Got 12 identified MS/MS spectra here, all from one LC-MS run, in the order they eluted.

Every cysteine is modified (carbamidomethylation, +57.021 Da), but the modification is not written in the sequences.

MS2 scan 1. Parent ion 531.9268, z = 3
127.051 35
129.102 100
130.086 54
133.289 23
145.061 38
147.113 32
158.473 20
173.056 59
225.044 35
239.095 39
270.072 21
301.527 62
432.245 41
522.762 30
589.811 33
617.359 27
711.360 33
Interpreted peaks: 147.113 y_1 +K; 432.245 y_4 +GVE; 617.359 y_6 +GK; 589.811 y_10^2; 711.360 y_12^2 +DQ; 173.056 b_2 +DG; 129.102 y_1-H2O; 130.086 y_1-NH3; 270.072 b_3-H2O; 145.061 a_2
Top hit: DGDQNRYQGKGVEK - high, 90%
Precursor error: +2.7 ppm
Bond coverage: 5 of 13
Source protein: Enolase (eno, A0ABY6I711)
Order not fixed by the main ion series: D1-G2, D3-Q4, N5-Q8, G9-K10, G11-E13

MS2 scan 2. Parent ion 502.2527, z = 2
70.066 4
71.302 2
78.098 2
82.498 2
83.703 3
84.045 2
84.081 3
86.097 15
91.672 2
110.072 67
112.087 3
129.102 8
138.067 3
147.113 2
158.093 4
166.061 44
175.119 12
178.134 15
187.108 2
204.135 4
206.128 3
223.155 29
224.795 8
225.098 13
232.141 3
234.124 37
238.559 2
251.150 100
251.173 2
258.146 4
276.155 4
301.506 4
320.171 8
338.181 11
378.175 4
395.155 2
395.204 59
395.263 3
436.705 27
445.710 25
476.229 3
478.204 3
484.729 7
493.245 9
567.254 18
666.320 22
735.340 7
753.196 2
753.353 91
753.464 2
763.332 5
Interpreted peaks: 175.119 y_1 +R; 232.141 y_2 +G; 395.204 y_3 +Y; 567.254 y_5 +GD; 666.320 y_6 +V; 753.353 y_7 +S; 445.710 y_8^2 +H; 251.150 b_2 +LH; 338.181 b_3 +S; 158.093 y_1-NH3; 378.175 y_3-NH3; 735.340 y_7-H2O; 436.705 y_8-H2O^2; 320.171 b_3-H2O; 223.155 a_2; 493.245 precursor-H2O^2; 187.108 SV internal; 225.098 HS internal; 86.097 imm. L/I; 110.072 imm. H; 112.087 imm. R-NH3
Top hit: LHSVGDYGR - very high, 99%
Precursor error: +2.5 ppm
Bond coverage: 7 of 8
Order not fixed by the main ion series: G5-D6

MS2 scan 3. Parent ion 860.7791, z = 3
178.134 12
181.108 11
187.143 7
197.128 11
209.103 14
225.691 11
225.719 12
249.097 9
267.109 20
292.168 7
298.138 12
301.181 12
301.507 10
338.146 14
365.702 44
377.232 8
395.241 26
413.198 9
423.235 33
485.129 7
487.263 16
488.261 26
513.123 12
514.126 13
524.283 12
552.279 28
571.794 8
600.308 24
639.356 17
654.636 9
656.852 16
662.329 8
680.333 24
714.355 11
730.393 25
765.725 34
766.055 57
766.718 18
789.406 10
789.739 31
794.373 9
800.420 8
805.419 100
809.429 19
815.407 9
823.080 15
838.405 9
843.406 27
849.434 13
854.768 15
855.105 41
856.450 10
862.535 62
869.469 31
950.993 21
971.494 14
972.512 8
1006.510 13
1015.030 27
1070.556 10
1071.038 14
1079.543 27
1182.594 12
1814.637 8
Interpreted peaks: 301.181 y_5^2; 730.393 y_6 +E; 365.702 y_6^2; 571.794 y_10^2; 600.308 y_11^2 +G; 656.852 y_12^2 +I; 805.419 y_15^2 +PAE; 869.469 y_16^2 +K; 950.993 y_17^2 +Y; 1015.030 y_18^2 +Q; 1079.543 y_19^2 +E; 765.725 y_20^3 +H; 823.080 y_22^3 +TA; 423.235 b_4; 552.279 b_5 +E; 680.333 b_6 +Q; 843.406 b_7 +Y; 971.494 b_8 +K; 1182.594 y_11-NH3; 1006.510 y_18-NH3^2; 1070.556 y_19-H2O^2; 1071.038 y_19-NH3^2; 197.128 b_2-H2O; 662.329 b_6-H2O; 413.198 b_7-H2O^2; 187.143 a_2; 395.241 a_4; 524.283 a_5; 815.407 a_7; 854.768 precursor-H2O^3; 855.105 precursor-NH3^3; 181.108 AH-CO internal; 209.103 AH internal; 249.097 HE-H2O internal; 267.109 HE internal; 292.168 YK internal; 298.138 PAE internal; 338.146 AHE internal; 766.055 y_20^3 13C
Top hit: LTAHEQYKPAEIGPTVDENGVRR - high, 90%
Precursor error: +2.4 ppm
Bond coverage: 12 of 22
Order not fixed by the main ion series: T2-A3, P9-E11, P14-D17, N19-R23

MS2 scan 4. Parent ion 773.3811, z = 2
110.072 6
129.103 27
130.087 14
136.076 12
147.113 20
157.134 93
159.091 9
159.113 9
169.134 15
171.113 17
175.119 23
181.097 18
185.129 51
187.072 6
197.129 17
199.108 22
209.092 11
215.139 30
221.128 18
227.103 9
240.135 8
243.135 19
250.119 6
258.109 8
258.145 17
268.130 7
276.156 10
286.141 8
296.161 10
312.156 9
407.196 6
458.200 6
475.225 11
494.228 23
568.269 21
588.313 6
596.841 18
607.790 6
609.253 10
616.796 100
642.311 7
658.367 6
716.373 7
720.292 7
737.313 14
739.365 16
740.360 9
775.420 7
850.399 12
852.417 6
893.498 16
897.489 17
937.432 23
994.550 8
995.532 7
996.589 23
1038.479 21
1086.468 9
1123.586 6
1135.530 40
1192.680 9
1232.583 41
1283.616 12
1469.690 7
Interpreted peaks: 147.113 y_1 +K; 276.156 y_2 +E; 407.196 y_3 +M; 494.228 y_4 +S; 609.253 y_5 +D; 737.313 y_6 +Q; 850.399 y_7 +I; 937.432 y_8 +S; 1038.479 y_9 +T; 1135.530 y_10 +P; 568.269 y_10^2; 1232.583 y_11 +P; 616.796 y_11^2; 185.129 b_2 +AI; 129.103 y_1-H2O; 130.087 y_1-NH3; 258.145 y_2-H2O; 720.292 y_6-NH3; 607.790 y_11-H2O^2; 296.161 b_3-H2O; 157.134 a_2; 171.113 PT-CO internal; 181.097 PT-H2O internal; 199.108 PT internal; 209.092 EP-H2O internal; 215.139 IE-CO internal; 227.103 EP internal; 243.135 IE internal; 268.130 PTS-H2O internal; 286.141 PTS internal; 642.311 PTSIQD internal
Top hit: AIEPPTSIQDSMEK - very high, 99%
Precursor error: +5.4 ppm
Bond coverage: 12 of 13
Source protein: SPFH/Band 7/PHB domain protein (OGH68_07795, A0ABY6I319)
Order not fixed by the main ion series: A1-I2

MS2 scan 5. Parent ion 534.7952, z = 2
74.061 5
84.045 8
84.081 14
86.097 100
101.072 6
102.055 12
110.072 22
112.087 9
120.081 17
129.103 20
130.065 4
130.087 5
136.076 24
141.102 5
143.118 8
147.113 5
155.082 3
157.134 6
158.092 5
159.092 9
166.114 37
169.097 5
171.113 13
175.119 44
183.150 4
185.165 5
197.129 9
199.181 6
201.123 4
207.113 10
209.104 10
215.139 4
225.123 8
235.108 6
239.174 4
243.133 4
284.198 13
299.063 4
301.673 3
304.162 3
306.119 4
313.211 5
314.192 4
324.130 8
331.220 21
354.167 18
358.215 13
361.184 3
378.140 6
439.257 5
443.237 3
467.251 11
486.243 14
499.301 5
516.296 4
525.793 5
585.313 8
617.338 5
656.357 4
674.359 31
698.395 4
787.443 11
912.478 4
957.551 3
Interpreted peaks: 175.119 y_1 +R; 331.220 y_2 +R; 301.673 y_5^2 +VGD; 358.215 y_6^2 +L; 957.551 y_8 +LE; 225.123 b_2 +[Gln->pyro-Glu]-QL; 354.167 b_3 +E; 467.251 b_4 +L; 158.092 y_1-NH3; 313.211 y_2-H2O; 314.192 y_2-NH3; 486.243 y_4-NH3; 243.133 y_4-H2O^2; 585.313 y_5-NH3; 698.395 y_6-NH3; 207.113 b_2-H2O; 84.045 a_1; 197.129 a_2; 439.257 a_4; 525.793 precursor-H2O^2; 86.097 imm. L/I; 101.072 imm. Q; 102.055 imm. E; 112.087 imm. R-NH3
Top hit: [Gln->pyro-Glu]-QLELVGDRR - very high, 99%
Precursor error: +3.3 ppm
Bond coverage: 6 of 8
Source protein: TetR/AcrR family transcriptional regulator (OGH68_26610, A0ABY6II35)
Order not fixed by the main ion series: V5-D7

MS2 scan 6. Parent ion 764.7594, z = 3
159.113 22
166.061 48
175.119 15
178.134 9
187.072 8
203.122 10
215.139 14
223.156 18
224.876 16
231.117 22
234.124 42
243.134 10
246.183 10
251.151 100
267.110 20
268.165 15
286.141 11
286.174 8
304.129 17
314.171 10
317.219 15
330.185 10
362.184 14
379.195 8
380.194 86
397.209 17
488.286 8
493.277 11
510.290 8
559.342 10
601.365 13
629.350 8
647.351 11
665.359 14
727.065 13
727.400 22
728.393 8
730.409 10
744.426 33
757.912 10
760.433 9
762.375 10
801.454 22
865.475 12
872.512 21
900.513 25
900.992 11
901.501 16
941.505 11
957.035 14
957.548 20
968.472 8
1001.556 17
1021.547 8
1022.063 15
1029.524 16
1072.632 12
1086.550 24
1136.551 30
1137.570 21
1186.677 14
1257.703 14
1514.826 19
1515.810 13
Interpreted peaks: 246.183 y_2 +VK; 317.219 y_3 +A; 159.113 y_3^2; 559.342 y_5 +LE; 744.426 y_7 +GQ; 872.512 y_8 +K; 1072.632 y_10 +SI; 1186.677 y_11 +N; 1257.703 y_12 +A; 629.350 y_12^2; 1514.826 y_14 +EQ; 757.912 y_14^2; 900.513 y_17^2 +ATI; 957.035 y_18^2 +I; 1021.547 y_19^2 +E; 727.065 y_20^3 +H; 251.151 b_2 +IH; 380.194 b_3 +E; 493.277 b_4 +I; 665.359 b_6 +AT; 727.400 y_7-NH3; 362.184 b_3-H2O; 647.351 b_6-H2O; 760.433 b_7-H2O; 223.156 a_2; 215.139 TI internal; 243.134 EI internal; 267.110 HE internal; 268.165 IAT-H2O internal; 286.174 IAT internal; 314.171 EIA internal
Top hit: IHEIATIEQANSIKGQLEAVK - very high, 99%
Precursor error: +3.4 ppm
Bond coverage: 14 of 20
Source protein: Large ribosomal subunit protein bL9 (rplI, A0ABY6IBA9)
Order not fixed by the main ion series: A5-T6, E8-Q9, S12-I13, G15-Q16, L17-E18, V20-K21
Likely also present: SVKGEVISSTFDRPAEDHTTVAELAIER/4 at m/z 765.14, with 175.119 y_1; 488.286 y_4; 601.365 y_5; 730.409 y_6; 1001.556 y_9

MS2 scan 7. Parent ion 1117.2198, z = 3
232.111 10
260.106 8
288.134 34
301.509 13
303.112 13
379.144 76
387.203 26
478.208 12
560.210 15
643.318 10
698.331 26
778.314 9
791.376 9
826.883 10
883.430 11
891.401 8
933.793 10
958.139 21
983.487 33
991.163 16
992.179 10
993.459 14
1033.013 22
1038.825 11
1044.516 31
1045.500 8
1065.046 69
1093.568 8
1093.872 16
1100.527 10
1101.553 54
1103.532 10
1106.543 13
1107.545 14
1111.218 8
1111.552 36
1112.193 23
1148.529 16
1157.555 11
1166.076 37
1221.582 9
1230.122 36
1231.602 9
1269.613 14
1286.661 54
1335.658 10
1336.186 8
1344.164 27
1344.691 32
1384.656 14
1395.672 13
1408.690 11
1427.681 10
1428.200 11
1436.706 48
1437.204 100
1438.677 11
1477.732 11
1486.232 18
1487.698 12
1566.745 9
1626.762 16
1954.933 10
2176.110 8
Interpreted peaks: 1395.672 y_13; 698.331 y_13^2; 791.376 y_15^2 +AD; 826.883 y_16^2 +A; 883.430 y_17^2 +L; 983.487 y_19^2 +SL; 1033.013 y_20^2 +V; 1101.553 y_21^2 +H; 1166.076 y_22^2 +E; 1230.122 y_23^2 +K; 1286.661 y_24^2 +L; 1344.164 y_25^2 +D; 1436.706 y_27^2 +GQ; 1486.232 y_28^2 +V; 991.163 y_28^3; 379.144 b_3 +AFC; 478.208 b_4 +V; 778.314 b_7 +GQD; 891.401 b_8 +L; 1148.529 b_10 +KE; 1384.656 b_12 +HV; 1954.933 b_18; 1157.555 y_22-NH3^2; 1221.582 y_23-NH3^2; 1335.658 y_25-NH3^2; 1427.681 y_27-H2O^2; 1428.200 y_27-NH3^2; 1477.732 y_28-NH3^2; 1566.745 b_14-H2O; 1111.218 precursor-H2O^3; 1111.552 precursor-NH3^3; 232.111 CV-CO internal; 260.106 CV internal; 1437.204 y_27^2 13C
Top hit: AFCVGQDLKEHVSLLAADRESGSGQTMSTVR - high, 90%
Precursor error: +5.5 ppm
Bond coverage: 13 of 30
Order not fixed by the main ion series: A1-C3, G5-Q6, S13-L14, A17-D18, R19-R31

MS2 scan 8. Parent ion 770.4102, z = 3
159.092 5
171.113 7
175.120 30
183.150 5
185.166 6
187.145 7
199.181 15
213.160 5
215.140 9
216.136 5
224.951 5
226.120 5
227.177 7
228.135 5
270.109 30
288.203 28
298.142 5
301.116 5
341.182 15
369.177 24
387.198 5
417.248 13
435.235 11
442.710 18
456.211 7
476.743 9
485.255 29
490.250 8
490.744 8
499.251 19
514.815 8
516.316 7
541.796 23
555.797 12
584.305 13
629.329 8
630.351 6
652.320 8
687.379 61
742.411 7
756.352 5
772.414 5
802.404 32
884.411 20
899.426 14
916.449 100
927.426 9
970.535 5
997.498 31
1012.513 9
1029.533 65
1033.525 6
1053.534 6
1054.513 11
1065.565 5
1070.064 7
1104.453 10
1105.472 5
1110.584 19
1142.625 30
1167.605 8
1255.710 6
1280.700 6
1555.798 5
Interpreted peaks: 175.120 y_1 +R; 288.203 y_2 +L; 417.248 y_3 +E; 516.316 y_4 +V; 630.351 y_5 +N; 687.379 y_6 +G; 802.404 y_7 +D; 916.449 y_8 +N; 1029.533 y_9 +I; 1142.625 y_10 +L; 1255.710 y_11 +I; 1555.798 y_14 +GDQ; 1070.064 y_20^2; 171.113 b_2 +GL; 1054.513 b_11; 1167.605 b_12 +I; 584.305 b_12^2; 1280.700 b_13 +L; 899.426 y_8-NH3; 1012.513 y_9-NH3; 199.181 IL-CO internal; 216.136 SK internal; 227.177 IL internal; 228.135 IN internal; 270.109 PGD internal; 301.116 GDQ internal; 369.177 PGDV internal; 456.211 PGDVS internal
Top hit: GLPGDVSKGDQILINDGNVELR - very high, 99%
Precursor error: +2.8 ppm
Bond coverage: 13 of 21
Order not fixed by the main ion series: G1-L2, P3-K8, G9-Q11

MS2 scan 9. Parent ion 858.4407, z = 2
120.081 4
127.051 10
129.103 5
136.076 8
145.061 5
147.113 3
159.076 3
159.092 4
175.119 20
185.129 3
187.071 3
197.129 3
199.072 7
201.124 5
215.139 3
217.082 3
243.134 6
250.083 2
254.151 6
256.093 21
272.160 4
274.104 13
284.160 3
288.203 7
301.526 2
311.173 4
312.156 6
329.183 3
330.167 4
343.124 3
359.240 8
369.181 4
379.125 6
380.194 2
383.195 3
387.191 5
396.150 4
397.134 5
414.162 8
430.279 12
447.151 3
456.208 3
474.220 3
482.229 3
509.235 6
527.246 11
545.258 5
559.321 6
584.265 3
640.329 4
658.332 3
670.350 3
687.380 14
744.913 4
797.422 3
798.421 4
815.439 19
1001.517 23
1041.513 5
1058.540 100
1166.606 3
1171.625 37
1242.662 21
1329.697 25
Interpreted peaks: 175.119 y_1 +R; 288.203 y_2 +L; 359.240 y_3 +A; 430.279 y_4 +A; 559.321 y_5 +E; 687.380 y_6 +Q; 815.439 y_7 +Q; 1001.517 y_8 +W; 1058.540 y_9 +G; 1171.625 y_10 +L; 1242.662 y_11 +A; 1329.697 y_12 +S; 145.061 b_2 +GS; 274.104 b_3 +E; 387.191 b_4 +L; 474.220 b_5 +S; 545.258 b_6 +A; 670.350 y_6-NH3; 797.422 y_7-H2O; 1041.513 y_9-NH3; 127.051 b_2-H2O; 256.093 b_3-H2O; 369.181 b_4-H2O; 456.208 b_5-H2O; 527.246 b_6-H2O; 640.329 b_7-H2O; 159.076 SA internal; 185.129 AL internal; 199.072 SE-H2O internal; 201.124 LS internal; 215.139 EL-CO internal; 217.082 SE internal; 243.134 EL internal; 254.151 LSA-H2O internal; 272.160 LSA internal; 312.156 SEL-H2O internal; 329.183 SALG internal; 330.167 SEL internal; 159.092 imm. W
Top hit: GSELSALGWQQEAALR - very high, 99%
Precursor error: +1.7 ppm
Bond coverage: 14 of 15
Source protein: Urocanate hydratase (hutU, A0ABY6I677)
Order not fixed by the main ion series: G1-S2

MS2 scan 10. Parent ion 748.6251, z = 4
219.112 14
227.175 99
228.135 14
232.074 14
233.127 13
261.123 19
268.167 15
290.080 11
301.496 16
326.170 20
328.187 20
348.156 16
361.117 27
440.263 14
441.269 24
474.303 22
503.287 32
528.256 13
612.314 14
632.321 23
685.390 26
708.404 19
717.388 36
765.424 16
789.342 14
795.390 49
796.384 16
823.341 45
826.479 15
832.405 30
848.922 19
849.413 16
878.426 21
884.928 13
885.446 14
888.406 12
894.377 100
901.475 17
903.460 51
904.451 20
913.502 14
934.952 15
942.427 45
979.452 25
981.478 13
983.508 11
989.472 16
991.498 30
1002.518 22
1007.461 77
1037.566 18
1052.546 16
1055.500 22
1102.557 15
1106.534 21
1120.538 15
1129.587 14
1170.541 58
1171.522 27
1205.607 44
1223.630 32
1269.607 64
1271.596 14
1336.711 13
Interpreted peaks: 474.303 y_4; 717.388 y_7 +GAD; 832.405 y_8 +D; 903.460 y_9 +A; 1002.518 y_10 +V; 1052.546 y_20^2; 219.112 b_2 +AF; 348.156 b_3 +E; 789.342 b_8; 888.406 b_9 +V; 885.446 y_9-H2O
Top hit: AFEASDPAVPYVSNKDGQIVADGADVISR - high, 90%
Precursor error: +3.1 ppm
Bond coverage: 9 of 28
Order not fixed by the main ion series: A1-F2, A4-A8, P10-I19, G23-D25, V26-R29

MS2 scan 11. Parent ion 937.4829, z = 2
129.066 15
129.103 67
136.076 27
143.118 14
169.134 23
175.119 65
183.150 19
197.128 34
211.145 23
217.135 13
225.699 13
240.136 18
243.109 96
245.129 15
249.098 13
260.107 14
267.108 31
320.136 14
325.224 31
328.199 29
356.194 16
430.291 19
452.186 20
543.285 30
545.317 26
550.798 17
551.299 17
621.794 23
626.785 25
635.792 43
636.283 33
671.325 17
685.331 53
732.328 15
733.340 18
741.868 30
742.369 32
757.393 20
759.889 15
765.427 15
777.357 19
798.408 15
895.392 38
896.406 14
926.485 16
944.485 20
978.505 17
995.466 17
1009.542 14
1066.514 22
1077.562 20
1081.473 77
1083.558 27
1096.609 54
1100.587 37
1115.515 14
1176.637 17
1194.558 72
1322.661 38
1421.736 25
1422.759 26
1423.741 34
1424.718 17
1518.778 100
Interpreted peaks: 175.119 y_1 +R; 732.328 y_6; 895.392 y_7 +Y; 1081.473 y_8 +W; 1194.558 y_9 +L; 1322.661 y_10 +K; 1421.736 y_11 +V; 1518.778 y_12 +P; 759.889 y_12^2; 129.066 b_2 +AG; 243.109 b_3 +N; 356.194 b_4 +L; 328.199 a_4; 325.224 PVK internal; 136.076 imm. Y
Top hit: AGNLPVKLWYSGSYYR - very high, 99%
Precursor error: -0.5 ppm
Bond coverage: 10 of 15
Source protein: Histidine--tRNA ligase (hisS, A0ABY6I290)
Order not fixed by the main ion series: A1-G2, S11-Y15

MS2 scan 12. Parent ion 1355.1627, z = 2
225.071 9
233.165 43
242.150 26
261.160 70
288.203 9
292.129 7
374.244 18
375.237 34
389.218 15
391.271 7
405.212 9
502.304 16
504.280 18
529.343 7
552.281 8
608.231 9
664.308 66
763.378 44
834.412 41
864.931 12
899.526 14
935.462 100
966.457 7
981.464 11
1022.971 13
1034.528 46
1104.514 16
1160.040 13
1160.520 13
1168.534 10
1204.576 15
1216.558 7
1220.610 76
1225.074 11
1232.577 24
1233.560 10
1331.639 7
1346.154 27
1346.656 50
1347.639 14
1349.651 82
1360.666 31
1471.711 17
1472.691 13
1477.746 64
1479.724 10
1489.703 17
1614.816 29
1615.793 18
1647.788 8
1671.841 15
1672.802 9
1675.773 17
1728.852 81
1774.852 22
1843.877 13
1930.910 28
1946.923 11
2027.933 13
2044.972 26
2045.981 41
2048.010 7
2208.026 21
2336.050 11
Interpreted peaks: 288.203 y_2 +IR; 375.237 y_3 +S; 504.280 y_4 +E; 664.308 y_5 +C; 763.378 y_6 +V; 834.412 y_7 +A; 935.462 y_8 +T; 1034.528 y_9 +V; 1220.610 y_10 +W; 1349.651 y_11 +E; 1477.746 y_12 +K; 1614.816 y_13 +H; 1671.841 y_14 +G; 1728.852 y_15 +G; 864.931 y_15^2; 1843.877 y_16 +D; 1930.910 y_17 +S; 2044.972 y_18 +N; 1022.971 y_18^2; 2208.026 y_19 +Y; 1104.514 y_19^2; 2336.050 y_20 +Q; 1168.534 y_20^2; 1225.074 y_21^2 +I; 261.160 b_2 +LF; 374.244 b_3 +I; 502.304 b_4 +Q; 981.464 b_8; 1232.577 b_11 +GGH; 1360.666 b_12 +K; 1489.703 b_13 +E; 1675.773 b_14 +W; 1774.852 b_15 +V; 1946.923 b_17 +TA; 2045.981 b_18 +V; 1331.639 y_11-H2O; 2027.933 y_18-NH3; 1160.040 y_20-NH3^2; 1216.558 y_21-NH3^2; 1471.711 b_13-H2O; 1472.691 b_13-NH3; 233.165 a_2; 1204.576 a_11; 1647.788 a_14; 1346.154 precursor-H2O^2; 1346.656 precursor-NH3^2; 242.150 IQ internal; 292.129 QY internal; 389.218 FIQ internal; 405.212 IQY internal; 552.281 FIQY internal
Top hit: LFIQYNSDGGHKEWVTAVCESIR - very high, 99%
Precursor error: +3.4 ppm
Bond coverage: 20 of 22
Order not fixed by the main ion series: L1-F2, I22-R23

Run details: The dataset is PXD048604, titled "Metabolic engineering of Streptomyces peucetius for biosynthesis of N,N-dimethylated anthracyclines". Species: Streptomyces peucetius subsp. caesius. Proteins were cut into peptides with trypsin. Fragmentation: HCD; instrument: Q Exactive HF.